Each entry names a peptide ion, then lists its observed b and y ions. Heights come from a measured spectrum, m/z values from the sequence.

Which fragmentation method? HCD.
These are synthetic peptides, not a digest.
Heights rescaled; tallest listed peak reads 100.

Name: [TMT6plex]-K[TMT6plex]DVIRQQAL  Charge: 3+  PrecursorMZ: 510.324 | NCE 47
132.102 14 (y1)
203.139 6 (y2)
294.218 4 (b1^2)
351.731 100 (b2^2)
401.265 46 (b3^2)
457.807 27 (b4^2)
535.858 13 (b5^2)
599.887 6 (b6^2)
615.357 6 (y5)
663.917 1 (b7^2)
702.455 6 (b2)
728.441 4 (y6)
801.523 3 (b3)
827.510 13 (y7)
914.608 2 (b4)
942.537 5 (y8)

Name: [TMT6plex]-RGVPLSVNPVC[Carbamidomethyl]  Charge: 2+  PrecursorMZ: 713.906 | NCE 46
179.048 100 (y1)
278.117 37 (y2)
375.170 24 (y3)
376.753 39 (b5^2)
386.271 27 (b1)
420.269 99 (b6^2)
443.293 16 (b2)
469.803 28 (b7^2)
489.213 2 (y4)
526.824 72 (b8^2)
542.361 24 (b3)
575.351 3 (b9^2)
639.414 3 (b4)
752.498 14 (b5)
839.530 48 (b6)
938.598 12 (b7)
1052.641 33 (b8)

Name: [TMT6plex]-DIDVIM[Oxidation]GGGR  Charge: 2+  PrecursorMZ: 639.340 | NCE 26
175.119 12 (y1)
232.140 1 (y2)
289.162 2 (y3)
345.197 30 (b1)
346.183 8 (y4)
458.281 15 (b2)
493.219 4 (y5)
573.308 100 (b3)
606.303 8 (y6)
672.377 22 (b4)
705.371 57 (y7)
785.461 30 (b5)
820.398 12 (y8)
932.496 14 (b6)
933.482 19 (y9)
989.518 4 (b7)
1046.539 3 (b8)
1103.560 9 (b9)

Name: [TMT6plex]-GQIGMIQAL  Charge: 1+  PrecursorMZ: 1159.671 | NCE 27
287.192 4 (b1)
331.198 3 (y3)
415.250 26 (b2)
528.334 47 (b3)
585.356 21 (b4)
716.396 70 (b5)
745.428 2 (y7)
829.480 100 (b6)
873.486 2 (y8)
957.539 87 (b7)
1028.576 65 (b8)

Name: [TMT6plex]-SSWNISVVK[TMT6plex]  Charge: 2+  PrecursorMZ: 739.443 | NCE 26
317.202 30 (b1)
376.276 96 (y1)
404.234 25 (b2)
475.344 53 (y2)
574.413 23 (y3)
590.314 30 (b3)
661.445 100 (y4)
704.357 45 (b4)
774.529 27 (y5)
817.441 70 (b5)
888.572 34 (y6)
904.473 32 (b6)
1003.541 42 (b7)
1074.651 20 (y7)
1102.609 68 (b8)
1161.683 34 (y8)

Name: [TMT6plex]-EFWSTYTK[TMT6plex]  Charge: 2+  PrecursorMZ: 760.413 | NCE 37
359.213 100 (b1)
376.276 42 (y1)
477.323 38 (y2)
506.281 71 (b2)
640.387 30 (y3)
692.361 33 (b3)
741.434 26 (y4)
779.393 26 (b4)
828.466 44 (y5)
880.440 21 (b5)
1014.546 21 (y6)
1043.504 10 (b6)
1144.551 7 (b7)
1161.614 17 (y7)

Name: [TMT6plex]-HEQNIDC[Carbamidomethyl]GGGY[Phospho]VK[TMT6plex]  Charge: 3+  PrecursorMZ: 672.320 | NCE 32
312.669 17 (b3^2)
367.229 19 (b1)
369.690 100 (b4^2)
376.276 98 (y1)
388.201 21 (y4^2)
416.712 27 (y5^2)
426.232 26 (b5^2)
445.223 13 (y6^2)
475.344 84 (y2)
483.746 73 (b6^2)
496.272 21 (b2)
525.238 25 (y7^2)
563.761 12 (b7^2)
582.752 5 (y8^2)
592.272 10 (b8^2)
620.783 12 (b9^2)
624.330 20 (b3)
649.293 14 (b10^2)
718.374 30 (y3)
738.373 42 (b4)
770.808 7 (b11^2)
775.395 35 (y4)
832.417 44 (y5)
851.457 30 (b5)
889.438 62 (y6)
966.484 40 (b6)
1049.469 14 (y7)
1126.515 9 (b7)
1164.496 22 (y8)
1183.536 9 (b8)

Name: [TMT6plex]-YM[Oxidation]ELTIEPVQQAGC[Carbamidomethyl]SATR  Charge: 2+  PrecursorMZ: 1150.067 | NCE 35
175.119 18 (y1)
276.167 3 (y2)
347.204 5 (y3)
393.234 35 (b1)
434.236 5 (y4)
540.269 6 (b2)
651.288 10 (y6)
669.312 13 (b3)
722.325 13 (y7)
782.396 11 (b4)
850.384 8 (y8)
883.443 16 (b5)
978.442 13 (y9)
996.527 10 (b6)
1077.511 3 (y10)
1125.570 19 (b7)
1174.563 100 (y11)
1303.606 40 (y12)
1321.691 5 (b9)
1416.690 31 (y13)
1517.738 40 (y14)
1630.822 24 (y15)
1759.864 10 (y16)